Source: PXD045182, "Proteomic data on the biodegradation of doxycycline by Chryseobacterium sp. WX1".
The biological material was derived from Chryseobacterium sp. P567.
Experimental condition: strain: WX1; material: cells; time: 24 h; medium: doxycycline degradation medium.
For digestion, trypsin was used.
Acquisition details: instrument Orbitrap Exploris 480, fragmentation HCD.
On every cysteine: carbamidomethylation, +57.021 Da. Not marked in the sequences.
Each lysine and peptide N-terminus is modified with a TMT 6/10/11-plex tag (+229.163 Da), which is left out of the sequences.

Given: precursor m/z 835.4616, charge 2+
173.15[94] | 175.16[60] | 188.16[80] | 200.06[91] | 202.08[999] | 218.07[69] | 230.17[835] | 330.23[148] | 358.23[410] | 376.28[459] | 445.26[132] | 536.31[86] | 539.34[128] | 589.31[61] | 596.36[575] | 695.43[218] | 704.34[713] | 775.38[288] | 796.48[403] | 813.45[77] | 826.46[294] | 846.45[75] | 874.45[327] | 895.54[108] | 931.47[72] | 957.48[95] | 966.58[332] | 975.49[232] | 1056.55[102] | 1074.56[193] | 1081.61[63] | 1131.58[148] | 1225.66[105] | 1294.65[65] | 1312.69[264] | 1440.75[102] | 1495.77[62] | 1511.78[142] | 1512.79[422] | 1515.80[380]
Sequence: QSGSDAVTVGYK
Chance of being right: 99%
Calculated mass: 1668.9088 Da
Mass error: -0.1 ppm
Explained intensity: 71%
Cleavages seen: 10 of 11
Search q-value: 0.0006
Source protein: Uncharacterized protein (EU348_12900, A0A411DNS8)
Order not shown by the fragments: G3-S4
Annotated peaks:
m/z 230.17: cleaved tag
m/z 330.23: a1
m/z 358.23: b1
m/z 376.28: y1
m/z 445.26: b2
m/z 539.34: y2
m/z 589.31: b4
m/z 596.36: y3
m/z 695.43: y4
m/z 704.34: b5
m/z 775.38: b6
m/z 796.48: y5
m/z 826.46: p-H2O++
m/z 846.45: a7
m/z 874.45: b7
m/z 895.54: y6
m/z 957.48: b8-H2O
m/z 966.58: y7
m/z 975.49: b8
m/z 1056.55: b9-H2O
m/z 1074.56: b9
m/z 1081.61: y8
m/z 1131.58: b10
m/z 1225.66: y10
m/z 1294.65: b11
m/z 1312.69: y11